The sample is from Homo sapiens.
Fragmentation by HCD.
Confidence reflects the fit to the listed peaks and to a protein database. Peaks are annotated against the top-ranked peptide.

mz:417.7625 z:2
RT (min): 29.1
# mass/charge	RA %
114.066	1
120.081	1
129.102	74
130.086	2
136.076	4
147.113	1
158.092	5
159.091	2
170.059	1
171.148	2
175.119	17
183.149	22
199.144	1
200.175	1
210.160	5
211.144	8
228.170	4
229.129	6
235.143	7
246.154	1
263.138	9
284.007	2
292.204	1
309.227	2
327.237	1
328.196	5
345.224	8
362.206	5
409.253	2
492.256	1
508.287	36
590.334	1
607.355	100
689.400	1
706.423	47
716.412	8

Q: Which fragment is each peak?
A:
175.119 y1
246.154 y2
345.224 y3
508.287 y4
607.355 y5
706.423 y6
228.170 b2
327.237 b3
158.092 y1-NH3
229.129 y2-NH3
328.196 y3-NH3
590.334 y5-NH3
689.400 y6-NH3
210.160 b2-H2O
211.144 b2-NH3
309.227 b3-H2O
200.175 a2
409.253 precursor-NH3^2
171.148 int VV-CO
199.144 int VV
235.143 int VY-CO
263.138 int VY
362.206 int VVY
136.076 immonium Y

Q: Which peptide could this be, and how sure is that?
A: KVVYVAR
Confidence: almost certain, 99%